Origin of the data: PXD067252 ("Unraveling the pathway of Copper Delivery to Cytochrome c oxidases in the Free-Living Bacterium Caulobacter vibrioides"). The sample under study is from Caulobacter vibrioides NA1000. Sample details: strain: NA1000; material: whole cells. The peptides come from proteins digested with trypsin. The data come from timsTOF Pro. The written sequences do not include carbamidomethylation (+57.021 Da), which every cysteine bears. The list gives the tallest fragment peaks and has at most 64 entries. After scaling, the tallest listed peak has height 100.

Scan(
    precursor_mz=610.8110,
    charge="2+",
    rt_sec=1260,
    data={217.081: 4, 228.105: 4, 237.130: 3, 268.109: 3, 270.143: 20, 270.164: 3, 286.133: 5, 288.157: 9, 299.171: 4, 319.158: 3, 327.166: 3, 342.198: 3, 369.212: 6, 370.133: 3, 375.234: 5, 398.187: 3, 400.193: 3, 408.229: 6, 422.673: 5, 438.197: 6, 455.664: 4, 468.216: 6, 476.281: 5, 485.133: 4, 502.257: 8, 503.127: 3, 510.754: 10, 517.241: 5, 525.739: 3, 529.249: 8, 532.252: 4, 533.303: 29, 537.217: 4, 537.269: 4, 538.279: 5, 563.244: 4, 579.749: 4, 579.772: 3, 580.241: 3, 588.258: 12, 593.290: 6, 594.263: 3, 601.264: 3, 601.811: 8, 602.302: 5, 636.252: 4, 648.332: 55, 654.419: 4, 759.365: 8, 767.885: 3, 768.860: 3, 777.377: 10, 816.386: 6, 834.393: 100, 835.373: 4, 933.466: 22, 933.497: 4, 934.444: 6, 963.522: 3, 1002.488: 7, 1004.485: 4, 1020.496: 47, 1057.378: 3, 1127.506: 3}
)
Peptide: TVSVGEN[Deamidated]GTTVR (99%)
Monoisotopic mass: 1219.6044 Da
Mass error: +2.5 ppm
Matched intensity: 64%
Cleavages seen: 8 of 11
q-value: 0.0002
Peaks accounted for: b3-H2O = 270.143, b3 = 288.157, b4-H2O = 369.212, y3 = 375.234, y4 = 476.281, y10++ = 510.754, y5 = 533.303, p-H2O++ = 601.811, p-NH3++ = 602.302, y6 = 648.332, y7-H2O = 759.365, y7 = 777.377, y8-H2O = 816.386, y8 = 834.393, y9 = 933.466, y10-H2O = 1002.488, y10 = 1020.496